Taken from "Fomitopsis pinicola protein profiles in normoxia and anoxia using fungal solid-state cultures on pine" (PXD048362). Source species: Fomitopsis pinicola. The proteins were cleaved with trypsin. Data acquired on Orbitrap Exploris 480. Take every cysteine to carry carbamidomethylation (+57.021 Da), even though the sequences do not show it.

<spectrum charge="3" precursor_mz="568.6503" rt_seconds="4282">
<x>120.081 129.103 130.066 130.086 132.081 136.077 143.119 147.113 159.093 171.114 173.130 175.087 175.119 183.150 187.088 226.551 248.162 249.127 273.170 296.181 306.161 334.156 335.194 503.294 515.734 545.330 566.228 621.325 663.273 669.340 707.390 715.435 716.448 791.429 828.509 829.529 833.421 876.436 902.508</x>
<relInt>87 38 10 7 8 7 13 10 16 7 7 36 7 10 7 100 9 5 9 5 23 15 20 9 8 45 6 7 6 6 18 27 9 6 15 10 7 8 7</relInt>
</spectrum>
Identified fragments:
147.113 → y1
248.162 → y2
335.194 → y3
545.330 → y5
273.170 → y5²⁺
715.435 → y7
828.509 → y8
334.156 → b2
876.436 → b7
129.103 → y1-H2O
130.086 → y1-NH3
159.093 → y3-H2O²⁺
306.161 → a2
143.119 → internal LG-CO
171.114 → internal LG
120.081 → Imm-F
Assignment: FWEGKEVLGLPLSTK
Posterior probability: 0.99
Modified residues: none
Chemical formula: C81H126N18O22
Calculated monoisotopic mass: 1702.9294 Da
Precursor mass error: -0.2 ppm
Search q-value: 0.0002
Precursor neutral mass: 1702.929 Da
Residues the ladder does not order: F1-W2, E3-V7, G9-L10, P11-L12